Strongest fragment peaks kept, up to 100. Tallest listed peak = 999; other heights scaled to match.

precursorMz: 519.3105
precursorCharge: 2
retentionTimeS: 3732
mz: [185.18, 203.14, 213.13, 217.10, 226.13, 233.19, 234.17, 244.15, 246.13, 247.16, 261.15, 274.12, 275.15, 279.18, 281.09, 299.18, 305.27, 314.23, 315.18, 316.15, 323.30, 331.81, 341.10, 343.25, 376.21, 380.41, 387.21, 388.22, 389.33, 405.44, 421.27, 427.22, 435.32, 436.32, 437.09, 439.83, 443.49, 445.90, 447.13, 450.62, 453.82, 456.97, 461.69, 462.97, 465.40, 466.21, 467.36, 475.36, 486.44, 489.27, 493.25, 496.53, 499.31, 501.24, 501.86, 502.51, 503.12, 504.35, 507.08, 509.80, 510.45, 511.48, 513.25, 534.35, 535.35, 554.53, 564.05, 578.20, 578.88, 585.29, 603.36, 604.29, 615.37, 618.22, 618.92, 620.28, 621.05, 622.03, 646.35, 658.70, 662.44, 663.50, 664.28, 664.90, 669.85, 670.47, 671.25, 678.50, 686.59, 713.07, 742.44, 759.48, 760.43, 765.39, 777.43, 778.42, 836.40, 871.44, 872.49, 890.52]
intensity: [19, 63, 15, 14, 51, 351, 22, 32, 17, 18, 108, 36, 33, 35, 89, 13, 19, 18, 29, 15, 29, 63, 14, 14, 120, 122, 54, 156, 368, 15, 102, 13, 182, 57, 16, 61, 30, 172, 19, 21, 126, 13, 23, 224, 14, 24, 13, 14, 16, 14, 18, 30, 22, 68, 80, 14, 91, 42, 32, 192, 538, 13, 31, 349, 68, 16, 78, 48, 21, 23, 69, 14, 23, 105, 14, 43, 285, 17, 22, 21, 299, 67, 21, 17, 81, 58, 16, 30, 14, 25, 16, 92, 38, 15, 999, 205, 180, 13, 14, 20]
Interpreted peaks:
| m/z | ion |
|---|---|
| 233.19 | a2 |
| 261.15 | b2 |
| 279.18 | y2 |
| 376.21 | b3 |
| 380.41 | b6^2+ or y6-H2O^2+ |
| 389.33 | y6^2+ |
| 435.32 | y3 |
| 436.32 | y3 isotope |
| 445.90 | y7^2+ |
| 453.82 | b7^2+ |
| 510.45 | precursor-H2O^2+ |
| 534.35 | y4 |
| 535.35 | y4 isotope |
| 585.29 | b5-H2O |
| 603.36 | b5 |
| 604.29 | b5 isotope |
| 662.44 | y5 |
| 663.50 | y5 isotope |
| 759.48 | b6 |
| 777.43 | y6 |
| 778.42 | y6 isotope |
Leading candidate: FIDKVRFL
Reliability: confident
Other contenders: -
PTMs: none; Theoretical neutral mass: 1036.6070 Da; Measured neutral mass: 1036.606 Da; Cleavage: one end was not made by the enzyme; Residues whose order the peaks leave open: none

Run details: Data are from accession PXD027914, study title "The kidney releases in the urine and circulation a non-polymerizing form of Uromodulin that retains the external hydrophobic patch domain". Source species: Homo sapiens. Conditions of this sample: method: Orbitrap Fusion Lumos, chymotrypsin digest, CID. The digestion used chymotrypsin. Dissociation method: CID. Fragment tolerance: 0.5 m/z.